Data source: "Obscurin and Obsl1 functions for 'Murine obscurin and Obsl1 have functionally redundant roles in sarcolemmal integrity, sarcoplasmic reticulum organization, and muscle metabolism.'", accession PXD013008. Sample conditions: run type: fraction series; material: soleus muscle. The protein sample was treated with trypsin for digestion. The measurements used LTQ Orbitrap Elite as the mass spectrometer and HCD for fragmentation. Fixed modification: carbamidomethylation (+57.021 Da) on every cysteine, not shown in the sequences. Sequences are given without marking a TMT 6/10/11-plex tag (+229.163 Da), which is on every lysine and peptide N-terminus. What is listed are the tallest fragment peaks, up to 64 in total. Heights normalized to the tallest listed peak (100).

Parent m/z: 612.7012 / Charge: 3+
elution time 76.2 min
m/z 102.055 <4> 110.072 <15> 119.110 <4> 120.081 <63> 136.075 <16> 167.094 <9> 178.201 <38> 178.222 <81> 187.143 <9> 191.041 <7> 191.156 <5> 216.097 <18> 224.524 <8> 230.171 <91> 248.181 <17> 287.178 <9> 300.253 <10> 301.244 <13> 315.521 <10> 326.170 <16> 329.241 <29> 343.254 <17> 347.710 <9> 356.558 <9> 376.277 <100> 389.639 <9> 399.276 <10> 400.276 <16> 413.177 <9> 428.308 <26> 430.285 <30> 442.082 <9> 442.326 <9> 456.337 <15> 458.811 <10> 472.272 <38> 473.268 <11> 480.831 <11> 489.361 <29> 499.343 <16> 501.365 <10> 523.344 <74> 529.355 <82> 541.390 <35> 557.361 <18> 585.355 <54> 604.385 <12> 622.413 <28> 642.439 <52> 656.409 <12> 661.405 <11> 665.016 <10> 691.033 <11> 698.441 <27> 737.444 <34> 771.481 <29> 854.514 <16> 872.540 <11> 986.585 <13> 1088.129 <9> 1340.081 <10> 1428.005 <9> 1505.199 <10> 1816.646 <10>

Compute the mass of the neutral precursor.
The calculation (m/z − 1.00728) × 3 returns 1835.082 Da.

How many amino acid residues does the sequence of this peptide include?
Number of residues: 12.

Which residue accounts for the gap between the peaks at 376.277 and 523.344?
Spacing 147.067 -> phenylalanine (F), residue mass 147.068.

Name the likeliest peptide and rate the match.
SLVLETNLDVFK (98%)

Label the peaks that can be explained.
ion	m/z
imm. E	102.055
imm. F	120.081
intact tag	230.171
y1	376.277
b2	430.285
a3	501.365
y2	523.344
b3	529.355
y3	622.413
b4	642.439
y4	737.444
b5	771.481
b6-H2O	854.514
b6	872.540
b7	986.585

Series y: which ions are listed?
y1, y2, y3 and y4.

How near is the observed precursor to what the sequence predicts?
Calc. m/z 612.7009, error +0.4 ppm.

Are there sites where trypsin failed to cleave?
It has none.

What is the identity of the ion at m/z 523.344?
The peak at m/z 523.344 is y2: the last 2 residues (FK), charge 1+.